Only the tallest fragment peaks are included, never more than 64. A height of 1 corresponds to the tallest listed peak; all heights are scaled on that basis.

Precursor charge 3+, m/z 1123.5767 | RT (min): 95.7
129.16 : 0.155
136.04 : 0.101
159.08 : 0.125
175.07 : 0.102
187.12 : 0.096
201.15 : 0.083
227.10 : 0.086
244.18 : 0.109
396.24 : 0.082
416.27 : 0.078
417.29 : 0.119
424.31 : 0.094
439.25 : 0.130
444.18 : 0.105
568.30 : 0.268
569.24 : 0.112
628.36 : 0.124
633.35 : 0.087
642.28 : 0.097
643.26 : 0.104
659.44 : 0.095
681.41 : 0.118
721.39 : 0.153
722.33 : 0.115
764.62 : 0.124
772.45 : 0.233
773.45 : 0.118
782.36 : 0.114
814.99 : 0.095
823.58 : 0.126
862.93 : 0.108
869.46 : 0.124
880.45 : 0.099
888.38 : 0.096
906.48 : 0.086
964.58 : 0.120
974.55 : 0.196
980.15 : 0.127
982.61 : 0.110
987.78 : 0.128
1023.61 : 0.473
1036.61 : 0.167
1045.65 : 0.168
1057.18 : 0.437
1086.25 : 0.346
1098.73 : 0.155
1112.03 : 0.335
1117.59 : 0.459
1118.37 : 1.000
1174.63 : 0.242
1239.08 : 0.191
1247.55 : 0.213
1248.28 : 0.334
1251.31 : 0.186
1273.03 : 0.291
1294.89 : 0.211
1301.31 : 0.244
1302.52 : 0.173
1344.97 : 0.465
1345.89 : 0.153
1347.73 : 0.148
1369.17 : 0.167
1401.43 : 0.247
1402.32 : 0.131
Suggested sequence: LSTHELTSLLEKELEQSQKEASDLLEQNR 99%
Mods: none
Molecular formula: C142H238N40O54
Cleavages seen: 18 of 28
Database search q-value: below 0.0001
Neutral mass: 3367.708 Da
Stretches of unproven order: L10-L14, Q16-K19, S22-D23, L25-E26, Q27-N28
Matched peaks: 175.07 y1, 417.29 y3, 659.44 y5, 772.45 y6, 974.55 y8, 1045.65 y9, 1174.63 y10, 823.58 y14²⁺, 888.38 y15²⁺, 1344.97 y23²⁺, 1401.43 y24²⁺, 1023.61 y26³⁺, 1057.18 y27³⁺, 1086.25 y28³⁺, 201.15 b2, 439.25 b4, 568.30 b5, 681.41 b6, 782.36 b7, 869.46 b8, 982.61 b9, 964.58 b9-H2O, 1117.59 p-H2O³⁺, 569.24 b5 iso1, 773.45 y6 iso1

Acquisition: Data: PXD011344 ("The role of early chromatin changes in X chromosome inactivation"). The analysed material came from Mus musculus. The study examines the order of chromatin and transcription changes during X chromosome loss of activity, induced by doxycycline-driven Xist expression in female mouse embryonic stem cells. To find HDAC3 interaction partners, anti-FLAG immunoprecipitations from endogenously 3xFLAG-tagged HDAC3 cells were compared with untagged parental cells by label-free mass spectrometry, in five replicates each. Experimental condition: strain: TX1072 female embryonic stem cell line or derived clone; material: embryonic stem cell nuclear extract; extract: anti-FLAG immunoprecipitation, on-bead digest. Digestion: trypsin. Instrument and fragmentation method: Orbitrap Fusion, HCD. Fragment m/z values are accurate only to about 0.5.